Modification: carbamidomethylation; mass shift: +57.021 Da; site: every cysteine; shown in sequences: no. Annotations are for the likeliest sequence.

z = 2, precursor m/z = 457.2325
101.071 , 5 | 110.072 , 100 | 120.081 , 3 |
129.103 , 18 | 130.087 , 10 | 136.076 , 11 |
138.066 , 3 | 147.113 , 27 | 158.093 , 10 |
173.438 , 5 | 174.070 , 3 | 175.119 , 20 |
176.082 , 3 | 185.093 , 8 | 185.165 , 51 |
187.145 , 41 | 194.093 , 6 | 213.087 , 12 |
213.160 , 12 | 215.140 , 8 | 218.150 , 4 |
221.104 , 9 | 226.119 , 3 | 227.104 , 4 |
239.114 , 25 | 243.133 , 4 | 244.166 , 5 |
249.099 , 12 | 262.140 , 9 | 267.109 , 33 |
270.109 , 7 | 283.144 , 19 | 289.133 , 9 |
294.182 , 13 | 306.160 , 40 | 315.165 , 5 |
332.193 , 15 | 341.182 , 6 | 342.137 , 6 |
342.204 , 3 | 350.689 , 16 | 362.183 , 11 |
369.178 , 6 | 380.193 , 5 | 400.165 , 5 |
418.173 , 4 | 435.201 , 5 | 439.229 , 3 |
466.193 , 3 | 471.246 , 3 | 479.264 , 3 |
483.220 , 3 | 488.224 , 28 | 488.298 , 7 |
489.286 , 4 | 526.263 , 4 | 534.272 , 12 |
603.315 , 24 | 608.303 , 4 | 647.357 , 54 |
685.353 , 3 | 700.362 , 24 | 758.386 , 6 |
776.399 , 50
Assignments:
- y1 +R, 175.119
- y2 +M, 306.160
- y3 +E, 435.201
- y4 +V, 534.272
- y5 +L, 647.357
- y6 +E, 776.399
- b2 +HE, 267.109
- b3 +L, 380.193
- b4 +V, 479.264
- b5 +E, 608.303
- y1-NH3, 158.093
- y2-NH3, 289.133
- y3-NH3, 418.173
- y6-H2O, 758.386
- b2-H2O, 249.099
- b3-H2O, 362.183
- a2, 239.114
- int(LV-CO), 185.165
- int(LV), 213.160
- int(EL-CO), 215.140
- int(EL), 243.133
- int(ELV), 342.204
- int(ELVE), 471.246
- imm(H), 110.072
Call: HELVEMR, firm
Modifications: none
Precursor mass error: +1.9 ppm
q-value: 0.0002

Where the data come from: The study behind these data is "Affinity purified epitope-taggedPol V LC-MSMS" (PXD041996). The analysed material came from Arabidopsis thaliana. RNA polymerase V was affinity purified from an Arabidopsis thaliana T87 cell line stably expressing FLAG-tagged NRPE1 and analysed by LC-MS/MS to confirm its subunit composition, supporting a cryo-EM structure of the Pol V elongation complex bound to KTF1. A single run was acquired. Recorded for this sample: strain: T87 cell line; material: cultured cells; genotype: stably expressing 3xFLAG-10xHis-NRPE1 and GFP; extract: anti-FLAG affinity purified Pol V complex; medium: JPL3 medium. Proteolytic enzyme: trypsin. For these measurements the instrument was Q Exactive and fragmentation was done by HCD.